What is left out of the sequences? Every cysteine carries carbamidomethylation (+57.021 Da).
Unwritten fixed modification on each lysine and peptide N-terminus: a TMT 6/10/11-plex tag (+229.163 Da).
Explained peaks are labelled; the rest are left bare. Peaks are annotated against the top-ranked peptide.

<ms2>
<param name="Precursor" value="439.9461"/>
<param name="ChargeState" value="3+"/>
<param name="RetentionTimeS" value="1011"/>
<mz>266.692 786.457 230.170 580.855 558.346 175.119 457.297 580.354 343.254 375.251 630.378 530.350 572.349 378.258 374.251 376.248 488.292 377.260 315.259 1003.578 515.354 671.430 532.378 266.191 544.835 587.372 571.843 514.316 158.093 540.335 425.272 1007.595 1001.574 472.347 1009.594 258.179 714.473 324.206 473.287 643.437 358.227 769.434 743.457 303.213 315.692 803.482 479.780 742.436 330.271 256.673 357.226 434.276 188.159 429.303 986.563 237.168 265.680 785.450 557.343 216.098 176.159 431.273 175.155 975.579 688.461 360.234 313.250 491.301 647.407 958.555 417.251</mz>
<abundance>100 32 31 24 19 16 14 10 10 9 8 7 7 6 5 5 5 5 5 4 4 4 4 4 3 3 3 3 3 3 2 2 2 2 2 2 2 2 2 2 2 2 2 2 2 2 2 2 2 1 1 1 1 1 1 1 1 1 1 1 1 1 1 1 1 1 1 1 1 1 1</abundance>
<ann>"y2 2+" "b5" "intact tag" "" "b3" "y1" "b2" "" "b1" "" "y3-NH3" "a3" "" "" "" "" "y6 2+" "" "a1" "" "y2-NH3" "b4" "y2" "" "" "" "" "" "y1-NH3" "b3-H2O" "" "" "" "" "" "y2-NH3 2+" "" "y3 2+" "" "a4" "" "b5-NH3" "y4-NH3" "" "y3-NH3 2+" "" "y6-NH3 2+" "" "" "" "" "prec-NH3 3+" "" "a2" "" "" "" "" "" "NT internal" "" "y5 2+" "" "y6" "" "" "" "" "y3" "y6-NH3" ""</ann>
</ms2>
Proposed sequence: LNTIDKR
Probability correct: 0.99
Not ruled out: nothing close
Modified residues: only the fixed ones; Formula: C52[13C]8H106N14[15N]2O16; Theoretical neutral mass: 1316.8182 Da; Bonds covered: 6 of 6; Stretches of unproven order: none

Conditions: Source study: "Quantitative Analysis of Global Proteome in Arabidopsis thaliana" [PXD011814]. This one is from Arabidopsis thaliana. Recorded for this sample: material: seedling. Enzyme used for proteolysis: trypsin. Tandem mass spectra were obtained on Q Exactive by means of HCD fragmentation.